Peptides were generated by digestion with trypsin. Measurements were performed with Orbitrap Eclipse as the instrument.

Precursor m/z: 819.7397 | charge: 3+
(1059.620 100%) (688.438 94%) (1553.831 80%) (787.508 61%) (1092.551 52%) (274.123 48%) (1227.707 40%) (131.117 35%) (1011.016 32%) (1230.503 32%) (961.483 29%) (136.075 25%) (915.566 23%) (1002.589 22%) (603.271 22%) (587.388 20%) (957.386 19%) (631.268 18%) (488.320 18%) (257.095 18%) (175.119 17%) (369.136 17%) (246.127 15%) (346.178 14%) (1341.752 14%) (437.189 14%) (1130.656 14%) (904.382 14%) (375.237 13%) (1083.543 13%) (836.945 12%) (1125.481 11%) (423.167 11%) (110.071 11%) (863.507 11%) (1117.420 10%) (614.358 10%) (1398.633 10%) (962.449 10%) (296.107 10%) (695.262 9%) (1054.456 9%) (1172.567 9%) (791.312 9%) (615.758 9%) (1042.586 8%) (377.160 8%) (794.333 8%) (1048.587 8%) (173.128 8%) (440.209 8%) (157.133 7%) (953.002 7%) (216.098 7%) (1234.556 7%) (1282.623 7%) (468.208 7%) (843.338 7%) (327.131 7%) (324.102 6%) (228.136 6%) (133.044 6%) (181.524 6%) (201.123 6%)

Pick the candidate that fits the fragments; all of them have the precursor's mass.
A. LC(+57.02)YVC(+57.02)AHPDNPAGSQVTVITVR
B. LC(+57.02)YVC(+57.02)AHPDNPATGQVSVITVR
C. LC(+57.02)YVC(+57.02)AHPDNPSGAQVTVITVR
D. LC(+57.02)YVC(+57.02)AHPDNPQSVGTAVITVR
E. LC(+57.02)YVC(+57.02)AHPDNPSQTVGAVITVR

LC(+57.02)YVC(+57.02)AHPDNPAGSQVTVITVR, listed as A. How many b and y ions match? 23 for A, 19 for B, 21 for C, 20 for D and 19 for E.

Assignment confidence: confident, 99%
Peak annotations: immonium H at 110.071, immonium C(cam) at 133.044, immonium Y at 136.075, int(VT-CO) at 173.128, y1 at 175.119, int(VT) at 201.123, int(SQ) at 216.098, int(QV) at 228.136, a2 at 246.127, b2 at 274.123, int(C(+57.02)Y-CO) at 296.107, int(C(+57.02)Y) at 324.102, int(PDN) at 327.131, int(C(+57.02)AH) at 369.136, y3 at 375.237, int(C(+57.02)YV) at 423.167, b3 at 437.189, y4 at 488.320, y5 at 587.388, y12²⁺ at 614.358, b10²⁺ at 615.758, y6 at 688.438, y7 at 787.508, y16-H2O²⁺ at 836.945, b7 at 904.382, y8 at 915.566, y18²⁺ at 961.483, y9 at 1002.589, y19²⁺ at 1011.016, y10-NH3 at 1042.586, y10 at 1059.620, y20-H2O²⁺ at 1083.543, y20²⁺ at 1092.551, y11 at 1130.656, y21²⁺ at 1172.567, y12 at 1227.707, b10 at 1230.503, y13 at 1341.752, y15 at 1553.831